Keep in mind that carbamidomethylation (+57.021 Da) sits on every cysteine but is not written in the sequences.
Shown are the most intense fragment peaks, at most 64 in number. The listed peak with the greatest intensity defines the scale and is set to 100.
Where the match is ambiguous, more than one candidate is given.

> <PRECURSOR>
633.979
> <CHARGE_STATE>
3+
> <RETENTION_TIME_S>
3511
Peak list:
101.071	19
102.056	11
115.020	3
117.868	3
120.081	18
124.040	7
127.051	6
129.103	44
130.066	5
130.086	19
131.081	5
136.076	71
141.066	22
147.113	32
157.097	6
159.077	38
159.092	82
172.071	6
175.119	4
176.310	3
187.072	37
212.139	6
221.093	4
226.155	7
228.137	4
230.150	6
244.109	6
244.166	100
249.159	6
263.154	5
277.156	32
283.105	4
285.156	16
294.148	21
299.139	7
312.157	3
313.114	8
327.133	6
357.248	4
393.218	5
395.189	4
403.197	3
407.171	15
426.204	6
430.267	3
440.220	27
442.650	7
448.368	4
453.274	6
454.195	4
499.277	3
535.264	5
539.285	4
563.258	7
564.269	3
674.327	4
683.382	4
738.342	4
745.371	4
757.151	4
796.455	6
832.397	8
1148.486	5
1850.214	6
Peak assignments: 147.113 (y1), 294.148 (y2), 393.218 (y3), 312.157 (y5^2+), 738.342 (y6), 221.093 (b2), 407.171 (b3), 563.258 (b5), 129.103 (y1-H2O), 130.086 (y1-NH3), 230.150 (y2-CH4SO), 430.267 (y4-CH4SO), 745.371 (y7-CH4SO), 535.264 (a5), 285.156 (int. GVQ), 101.071 (imm Q), 102.056 (imm E), 136.076 (imm Y), 159.092 (imm W)
Plausible peptides:
1. YGWVGVQLTSADETVM(ox)K (firm, 99%)
PTMs: oxidation on M16 | Elemental formula: C84H130N20O28S | Share of listed intensity explained: 44% | Bond coverage: 8 of 16 | Residues whose order the peaks leave open: Y1-G2, V4-G5, V6-A11, E13-T14

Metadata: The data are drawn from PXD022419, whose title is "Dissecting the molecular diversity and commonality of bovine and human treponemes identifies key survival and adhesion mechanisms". Sample conditions: material: cell pellet. Digestion protease: trypsin. Note that the instrument was Q Exactive.